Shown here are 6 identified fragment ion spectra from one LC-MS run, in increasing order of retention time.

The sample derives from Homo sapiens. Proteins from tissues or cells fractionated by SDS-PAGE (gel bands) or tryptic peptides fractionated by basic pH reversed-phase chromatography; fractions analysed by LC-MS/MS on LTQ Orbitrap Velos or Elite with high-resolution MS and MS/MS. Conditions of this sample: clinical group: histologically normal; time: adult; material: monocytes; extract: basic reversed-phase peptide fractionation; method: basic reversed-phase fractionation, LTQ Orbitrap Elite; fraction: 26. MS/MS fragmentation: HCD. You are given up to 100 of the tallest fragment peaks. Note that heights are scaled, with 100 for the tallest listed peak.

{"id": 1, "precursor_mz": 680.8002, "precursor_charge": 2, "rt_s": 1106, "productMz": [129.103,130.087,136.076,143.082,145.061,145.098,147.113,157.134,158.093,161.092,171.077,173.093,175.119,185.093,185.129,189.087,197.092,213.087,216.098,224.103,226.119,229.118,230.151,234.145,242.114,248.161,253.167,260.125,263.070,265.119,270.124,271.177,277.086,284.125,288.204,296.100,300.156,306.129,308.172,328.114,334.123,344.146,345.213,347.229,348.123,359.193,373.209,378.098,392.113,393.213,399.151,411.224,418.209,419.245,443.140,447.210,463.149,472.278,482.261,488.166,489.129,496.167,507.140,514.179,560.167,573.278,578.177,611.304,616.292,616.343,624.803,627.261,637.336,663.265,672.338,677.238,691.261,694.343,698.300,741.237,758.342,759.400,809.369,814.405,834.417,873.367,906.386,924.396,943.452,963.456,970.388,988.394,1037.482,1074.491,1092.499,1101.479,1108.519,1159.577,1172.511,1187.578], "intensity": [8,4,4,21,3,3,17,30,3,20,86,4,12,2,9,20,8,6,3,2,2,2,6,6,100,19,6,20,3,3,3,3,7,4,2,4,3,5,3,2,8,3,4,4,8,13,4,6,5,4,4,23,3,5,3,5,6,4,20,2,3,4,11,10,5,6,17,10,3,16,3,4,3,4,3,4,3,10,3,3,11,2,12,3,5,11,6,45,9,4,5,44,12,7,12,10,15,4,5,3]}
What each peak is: y(1)-H2O = 129.103, y(1)-NH3 = 130.087, Y immonium = 136.076, int(TA-CO) = 145.098, y(1) = 147.113, int(AI-CO) = 157.134, a(2) = 161.092, b(2)-H2O = 171.077, int(TA) = 173.093, int(AI) = 185.129, b(2) = 189.087, int(ID) = 229.118, y(2)-H2O = 230.151, b(3)-H2O = 242.114, y(2) = 248.161, b(3) = 260.125, int(DM[+15.9949]) = 263.070, int(YT) = 265.119, int(M[+15.9949]E) = 277.086, int(AID) = 300.156, int(IDD) = 344.146, a(4) = 345.213, int(M[+15.9949]EA) = 348.123, b(4) = 373.209, int(DDM[+15.9949]) = 378.098, int(DM[+15.9949]E) = 392.113, y(3)-H2O = 393.213, y(3) = 411.224, int(DM[+15.9949]EA) = 463.149, y(4) = 482.261, int(DDM[+15.9949]E) = 507.140, y(5) = 611.304, y(6)-CH4SO = 694.343, y(6) = 758.342, y(7)-CH4SO = 809.369, y(7) = 873.367, y(8)-CH4SO = 924.396, y(8)-H2O = 970.388, y(8) = 988.394, y(9)-CH4SO = 1037.482, y(9) = 1101.479, y(10)-CH4SO = 1108.519, y(10) = 1172.511
Candidate sequences: {"STAIDDM[+15.9949]EAYTK": "near certain, 99%"}
Modifications: oxidation on M7
Theoretical neutral mass: 1359.5864 Da
Protein match: Deoxynucleoside triphosphate triphosphohydrolase SAMHD1 (SAMHD1, Q9Y3Z3)
Position in protein: 410-421
Neutral mass: 1359.586 Da

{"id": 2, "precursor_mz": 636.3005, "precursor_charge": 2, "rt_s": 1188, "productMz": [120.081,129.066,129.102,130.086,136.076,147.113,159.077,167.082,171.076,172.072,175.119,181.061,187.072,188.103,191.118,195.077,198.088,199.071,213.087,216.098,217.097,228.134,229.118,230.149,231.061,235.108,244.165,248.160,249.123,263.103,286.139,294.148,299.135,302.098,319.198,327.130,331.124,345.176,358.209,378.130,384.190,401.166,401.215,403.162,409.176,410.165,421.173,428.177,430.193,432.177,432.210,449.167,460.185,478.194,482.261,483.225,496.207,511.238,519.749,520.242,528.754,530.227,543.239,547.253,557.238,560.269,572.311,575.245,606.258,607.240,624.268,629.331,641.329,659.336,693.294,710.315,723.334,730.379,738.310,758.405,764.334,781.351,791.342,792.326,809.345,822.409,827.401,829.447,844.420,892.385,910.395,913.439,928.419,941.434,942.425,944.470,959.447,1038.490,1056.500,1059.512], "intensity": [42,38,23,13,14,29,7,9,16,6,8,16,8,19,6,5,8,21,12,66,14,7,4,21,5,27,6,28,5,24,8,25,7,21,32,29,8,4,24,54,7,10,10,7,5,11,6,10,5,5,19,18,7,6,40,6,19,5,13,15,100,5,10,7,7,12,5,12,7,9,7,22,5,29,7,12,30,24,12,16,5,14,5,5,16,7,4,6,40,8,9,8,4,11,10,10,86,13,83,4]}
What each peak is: F immonium = 120.081, y(1)-H2O = 129.102, y(1)-NH3 = 130.086, Y immonium = 136.076, y(1) = 147.113, a(2) = 188.103, b(2)-H2O = 198.088, b(2)-NH3 = 199.071, int(PN[+0.9840]) = 213.087, b(2) = 216.098, y(2)-H2O = 230.149, int(YA) = 235.108, y(2) = 248.160, int(TF) = 249.123, y(3) = 319.198, int(NPN[+0.9840]) = 327.130, int(N[+0.9840]NT) = 331.124, b(4)-H2O = 410.165, b(4) = 428.177, int(N[+0.9840]NTF) = 478.194, y(4) = 482.261, int(TFYA) = 483.225, y(9)-H2O(2+) = 519.749, y(9)-NH3(2+) = 520.242, y(9)(2+) = 528.754, int(PN[+0.9840]NTF) = 575.245, y(5) = 629.331, y(6) = 730.379, int(PN[+0.9840]NTFY) = 738.310, y(7)-NH3 = 827.401, y(7) = 844.420, y(8)-H2O = 941.434, y(8)-NH3 = 942.425, y(8) = 959.447, y(9)-H2O = 1038.490, y(9) = 1056.500
Candidate sequences: {"TNPN[+0.9840]NTFYATK": "near certain, 99%"}
Modifications: deamidation on N4
Theoretical neutral mass: 1270.5830 Da
Protein match: Stress-70 protein, mitochondrial (HSPA9, P38646)
Position in protein: 111-121
Neutral mass: 1270.586 Da

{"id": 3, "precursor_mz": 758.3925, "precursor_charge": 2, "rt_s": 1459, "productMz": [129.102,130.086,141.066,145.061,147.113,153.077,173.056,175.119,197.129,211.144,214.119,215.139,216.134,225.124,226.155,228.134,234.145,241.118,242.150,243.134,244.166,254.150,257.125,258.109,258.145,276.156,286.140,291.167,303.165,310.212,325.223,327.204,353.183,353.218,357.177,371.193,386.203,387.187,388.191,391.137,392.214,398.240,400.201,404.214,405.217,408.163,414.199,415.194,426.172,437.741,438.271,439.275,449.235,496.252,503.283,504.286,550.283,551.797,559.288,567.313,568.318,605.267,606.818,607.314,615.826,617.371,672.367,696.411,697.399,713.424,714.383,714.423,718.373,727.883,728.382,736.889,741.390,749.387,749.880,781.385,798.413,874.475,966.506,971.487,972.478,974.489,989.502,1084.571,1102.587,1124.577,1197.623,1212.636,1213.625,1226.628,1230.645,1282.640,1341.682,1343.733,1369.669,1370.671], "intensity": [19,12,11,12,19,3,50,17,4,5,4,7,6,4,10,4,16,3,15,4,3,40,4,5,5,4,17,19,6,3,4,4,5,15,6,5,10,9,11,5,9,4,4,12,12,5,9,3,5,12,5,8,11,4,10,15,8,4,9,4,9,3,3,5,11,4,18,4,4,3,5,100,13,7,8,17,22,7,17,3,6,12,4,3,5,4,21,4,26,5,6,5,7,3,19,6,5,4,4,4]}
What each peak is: y(1)-H2O = 129.102, y(1)-NH3 = 130.086, a(1) = 145.061, y(1) = 147.113, b(1) = 173.056, y(2)-H2O = 216.134, y(2) = 234.145, int(IQ) = 242.150, a(2) = 258.145, b(2) = 286.140, y(3) = 291.167, int(QID) = 357.177, a(3) = 386.203, y(4) = 392.214, b(3) = 414.199, y(9)(2+) = 437.741, y(5) = 449.235, y(6) = 550.283, y(11)(2+) = 551.797, y(12)-H2O(2+) = 606.818, y(12)-NH3(2+) = 607.314, y(12)(2+) = 615.826, y(13)(2+) = 672.367, y(8) = 718.373, parent-H2O(2+) = 749.387, parent-NH3(2+) = 749.880, b(6)-NH3 = 781.385, b(6) = 798.413, y(9) = 874.475, b(8) = 966.506, y(10)-H2O = 971.487, y(10)-NH3 = 972.478, y(10) = 989.502, y(11)-H2O = 1084.571, y(11) = 1102.587, b(10) = 1124.577, y(12)-H2O = 1212.636, y(12)-NH3 = 1213.625, y(12) = 1230.645, b(12) = 1282.640, a(13) = 1341.682, y(13) = 1343.733, b(13) = 1369.669, b(13) iso1 = 1370.671
Candidate sequences: {"[+43.0058]-EIQIDRPATGTGSK": "near certain, 99%"}
Modifications: carbamylation on the N-terminus
Theoretical neutral mass: 1514.7689 Da
Protein match: RuvB-like 2 (RUVBL2, Q9Y230)
Position in protein: 144-157
Neutral mass: 1514.770 Da

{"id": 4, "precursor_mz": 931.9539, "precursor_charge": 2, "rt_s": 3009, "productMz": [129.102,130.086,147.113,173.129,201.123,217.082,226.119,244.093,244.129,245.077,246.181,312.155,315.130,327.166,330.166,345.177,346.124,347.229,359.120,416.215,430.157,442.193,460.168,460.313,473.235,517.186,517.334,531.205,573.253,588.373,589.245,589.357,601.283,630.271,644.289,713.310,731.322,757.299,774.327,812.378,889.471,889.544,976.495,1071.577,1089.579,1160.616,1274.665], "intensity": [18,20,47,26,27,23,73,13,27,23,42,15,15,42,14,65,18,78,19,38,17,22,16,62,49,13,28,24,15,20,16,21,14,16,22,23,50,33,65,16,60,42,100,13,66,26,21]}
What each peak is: y(1)-H2O = 129.102, y(1)-NH3 = 130.086, y(1) = 147.113, int(LS-CO) = 173.129, int(LS) = 201.123, int(TD) = 217.082, b(2)-H2O = 226.119, int(EN) = 244.093, b(2) = 244.129, int(DE) = 245.077, y(2) = 246.181, int(LTD-H2O) = 312.155, int(ENA) = 315.130, b(3)-H2O = 327.166, int(LTD) = 330.166, b(3) = 345.177, int(TDE) = 346.124, y(3) = 347.229, int(DEN) = 359.120, int(DENA) = 430.157, b(4)-H2O = 442.193, int(TDEN) = 460.168, y(4) = 460.313, b(5) = 589.245, y(5) = 589.357, b(7)-NH3 = 757.299, b(7) = 774.327, y(8) = 889.471, y(9) = 976.495, y(10)-H2O = 1071.577, y(10) = 1089.579, y(11) = 1160.616, y(12) = 1274.665
Candidate sequences: {"[+43.0058]-SLTDENALSGNEELTVK": "near certain, 99%"}
Modifications: carbamylation on the N-terminus
Theoretical neutral mass: 1861.8905 Da
Protein match: Endoplasmin (HSP90B1, P14625)
Position in protein: 119-135
Neutral mass: 1861.893 Da

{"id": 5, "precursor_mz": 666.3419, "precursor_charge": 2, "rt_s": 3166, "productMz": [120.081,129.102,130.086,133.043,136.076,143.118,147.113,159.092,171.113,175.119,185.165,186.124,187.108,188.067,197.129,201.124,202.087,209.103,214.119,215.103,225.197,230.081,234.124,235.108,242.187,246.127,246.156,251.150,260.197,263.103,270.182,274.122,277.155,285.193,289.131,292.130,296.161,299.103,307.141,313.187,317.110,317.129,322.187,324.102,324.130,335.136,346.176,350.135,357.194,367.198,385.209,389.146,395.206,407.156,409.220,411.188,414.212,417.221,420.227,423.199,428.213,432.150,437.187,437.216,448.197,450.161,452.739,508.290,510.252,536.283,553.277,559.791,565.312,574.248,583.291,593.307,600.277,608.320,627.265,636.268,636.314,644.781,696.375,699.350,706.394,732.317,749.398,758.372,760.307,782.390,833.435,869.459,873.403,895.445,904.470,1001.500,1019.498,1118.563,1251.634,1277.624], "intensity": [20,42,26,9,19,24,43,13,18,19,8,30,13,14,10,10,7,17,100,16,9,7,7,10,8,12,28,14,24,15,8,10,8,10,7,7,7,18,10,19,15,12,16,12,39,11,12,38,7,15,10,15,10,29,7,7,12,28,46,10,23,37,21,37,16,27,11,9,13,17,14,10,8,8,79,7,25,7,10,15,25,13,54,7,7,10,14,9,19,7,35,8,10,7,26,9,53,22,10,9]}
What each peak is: y(1)-H2O = 129.102, y(1)-NH3 = 130.086, C(cam) immonium = 133.043, Y immonium = 136.076, y(1) = 147.113, a(2) = 186.124, b(2) = 214.119, y(2)-H2O = 242.187, y(2) = 260.197, a(3) = 285.193, b(3) = 313.187, int(AHL) = 322.187, int(DAH) = 324.130, int(HLY) = 414.212, y(6)(2+) = 417.221, y(3) = 420.227, int(VDAH) = 423.199, b(4) = 428.213, int(LYC[+57.0215]) = 437.187, int(DAHL) = 437.216, y(7)(2+) = 452.739, y(8)(2+) = 510.252, y(9)(2+) = 559.791, int(HLYC[+57.0215]) = 574.248, y(4) = 583.291, a(6) = 608.320, b(6) = 636.314, y(5) = 696.375, b(7) = 749.398, y(6) = 833.435, y(7) = 904.470, y(8) = 1019.498, y(9) = 1118.563
Candidate sequences: {"[+43.0058]-GLVDAHLYC[+57.0215]LK": "near certain, 99%"}
Modifications: carbamylation on the N-terminus and carbamidomethylation on C9
Theoretical neutral mass: 1330.6704 Da
Protein match: Translation initiation factor eIF2B subunit gamma (EIF2B3, Q9NR50)
Position in protein: 198-208
Neutral mass: 1330.669 Da

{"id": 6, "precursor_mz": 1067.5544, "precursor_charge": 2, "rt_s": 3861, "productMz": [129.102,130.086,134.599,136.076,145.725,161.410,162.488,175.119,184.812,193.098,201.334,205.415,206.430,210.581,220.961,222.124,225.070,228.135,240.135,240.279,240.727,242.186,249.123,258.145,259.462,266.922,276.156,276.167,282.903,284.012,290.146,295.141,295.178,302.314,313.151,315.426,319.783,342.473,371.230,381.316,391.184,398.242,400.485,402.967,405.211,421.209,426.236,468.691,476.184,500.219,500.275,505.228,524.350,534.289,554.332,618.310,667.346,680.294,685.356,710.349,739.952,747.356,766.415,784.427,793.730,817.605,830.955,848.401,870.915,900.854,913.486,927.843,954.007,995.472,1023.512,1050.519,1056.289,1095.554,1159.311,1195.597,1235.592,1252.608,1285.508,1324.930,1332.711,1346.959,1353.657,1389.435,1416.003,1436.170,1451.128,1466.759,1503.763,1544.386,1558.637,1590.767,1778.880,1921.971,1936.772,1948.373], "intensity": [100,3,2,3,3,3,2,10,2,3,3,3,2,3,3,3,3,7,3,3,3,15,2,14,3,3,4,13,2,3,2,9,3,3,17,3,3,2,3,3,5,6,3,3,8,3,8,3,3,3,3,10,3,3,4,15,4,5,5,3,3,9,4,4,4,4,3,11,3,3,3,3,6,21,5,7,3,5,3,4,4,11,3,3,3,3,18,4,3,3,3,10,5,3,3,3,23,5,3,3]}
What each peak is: y(1)-H2O = 129.102, y(1)-NH3 = 130.086, b(2) = 228.135, y(2)-H2O = 258.145, y(2) = 276.156, int(PSQ-H2O) = 295.141, int(PSQ) = 313.151, y(3) = 391.184, int(PSQI) = 426.236, y(4) = 505.228, y(5) = 618.310, y(6) = 747.356, y(7) = 848.401, y(17)(2+) = 954.007, y(8) = 995.472, y(10) = 1195.597, y(11)-NH3 = 1235.592, y(11) = 1252.608, y(12) = 1353.657, y(13) = 1466.759, y(16) = 1778.880
Candidate sequences: {"[+43.0058]-ALKPSQITGTVFTELNDEK": "near certain, 99%"}
Modifications: carbamylation on the N-terminus
Theoretical neutral mass: 2133.0954 Da
Protein match: Formin-like protein 1 (FMNL1, O95466)
Position in protein: 649-667
Neutral mass: 2133.094 Da